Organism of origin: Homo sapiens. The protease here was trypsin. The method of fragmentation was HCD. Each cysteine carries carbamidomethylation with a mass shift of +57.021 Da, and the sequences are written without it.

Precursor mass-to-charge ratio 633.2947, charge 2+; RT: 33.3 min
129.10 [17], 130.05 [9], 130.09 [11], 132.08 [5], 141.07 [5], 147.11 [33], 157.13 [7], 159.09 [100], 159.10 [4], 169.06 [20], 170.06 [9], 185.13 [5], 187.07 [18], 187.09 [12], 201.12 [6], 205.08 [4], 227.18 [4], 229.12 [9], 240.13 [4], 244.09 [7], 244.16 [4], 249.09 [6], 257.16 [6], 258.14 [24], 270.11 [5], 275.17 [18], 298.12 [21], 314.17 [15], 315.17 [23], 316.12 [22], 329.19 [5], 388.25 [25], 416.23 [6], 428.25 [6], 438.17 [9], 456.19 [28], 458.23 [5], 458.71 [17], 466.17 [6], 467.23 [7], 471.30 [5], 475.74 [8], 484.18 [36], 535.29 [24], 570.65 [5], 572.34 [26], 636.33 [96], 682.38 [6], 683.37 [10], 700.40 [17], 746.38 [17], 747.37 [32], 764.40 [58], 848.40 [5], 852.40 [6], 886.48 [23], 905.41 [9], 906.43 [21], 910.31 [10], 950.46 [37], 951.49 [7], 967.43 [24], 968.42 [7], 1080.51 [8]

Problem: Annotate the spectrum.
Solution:
- 147.11: y1
- 275.17: y2
- 388.25: y3
- 535.29: y4
- 636.33: y5
- 764.40: y6
- 950.46: y7
- 475.74: y7 2+
- 187.07: b2
- 316.12: b3
- 129.10: y1-H2O
- 130.09: y1-NH3
- 257.16: y2-H2O
- 258.14: y2-NH3
- 572.34: y5-CH4SO
- 700.40: y6-CH4SO
- 746.38: y6-H2O
- 747.37: y6-NH3
- 886.48: y7-CH4SO
- 467.23: y7-NH3 2+
- 169.06: b2-H2O
- 484.18: b4-H2O
- 249.09: int(TM[+15.9949])
- 159.09: immonium W

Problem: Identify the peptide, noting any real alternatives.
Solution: EGEWQTM[+15.9949]IQK - secure

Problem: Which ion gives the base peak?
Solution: m/z 159.09 represents immonium W, namely the immonium ion of tryptophan.

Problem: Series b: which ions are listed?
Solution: b2 and b3.

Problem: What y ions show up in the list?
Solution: y1, y2, y3, y4, y5, y6 and y7.